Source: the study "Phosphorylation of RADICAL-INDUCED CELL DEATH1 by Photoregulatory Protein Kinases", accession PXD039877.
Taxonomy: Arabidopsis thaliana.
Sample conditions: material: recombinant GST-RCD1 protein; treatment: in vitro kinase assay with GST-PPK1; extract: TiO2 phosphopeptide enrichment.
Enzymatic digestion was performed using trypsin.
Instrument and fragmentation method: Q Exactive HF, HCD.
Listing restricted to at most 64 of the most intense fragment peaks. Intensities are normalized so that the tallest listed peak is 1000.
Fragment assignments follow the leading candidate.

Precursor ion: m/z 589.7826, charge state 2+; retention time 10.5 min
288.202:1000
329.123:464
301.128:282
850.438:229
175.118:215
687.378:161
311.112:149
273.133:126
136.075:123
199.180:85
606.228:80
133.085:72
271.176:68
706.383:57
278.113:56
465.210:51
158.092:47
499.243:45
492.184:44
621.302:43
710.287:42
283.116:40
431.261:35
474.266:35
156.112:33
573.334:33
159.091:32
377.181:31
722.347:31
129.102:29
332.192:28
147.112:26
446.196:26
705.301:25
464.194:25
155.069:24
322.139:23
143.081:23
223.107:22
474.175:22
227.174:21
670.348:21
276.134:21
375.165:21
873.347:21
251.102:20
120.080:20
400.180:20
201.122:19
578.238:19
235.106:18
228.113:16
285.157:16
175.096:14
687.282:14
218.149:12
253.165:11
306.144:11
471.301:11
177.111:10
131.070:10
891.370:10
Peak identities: {"175.12": "y1 +R", "288.20": "y2 +I", "474.27": "y4 +AD", "573.33": "y5 +V", "687.38": "y6 +N", "850.44": "y7 +Y", "329.12": "b2 +[Formyl]-YH", "492.18": "b3 +Y", "606.23": "b4 +N", "705.30": "b5 +V", "158.09": "y1-NH3", "271.18": "y2-NH3", "670.35": "y6-NH3", "311.11": "b2-H2O", "474.18": "b3-H2O", "687.28": "b5-H2O", "873.35": "b7-H2O", "301.13": "a2", "464.19": "a3", "578.24": "a4", "278.11": "internal YN", "285.16": "internal NVA", "377.18": "internal YNV", "400.18": "internal NVAD", "136.08": "imm Y"}
Matches:
1) [Formyl]-YHYNVADIR | 45%
2) [Formyl]-YHYNVADLR | 45%
I/L variants: identical fragment masses.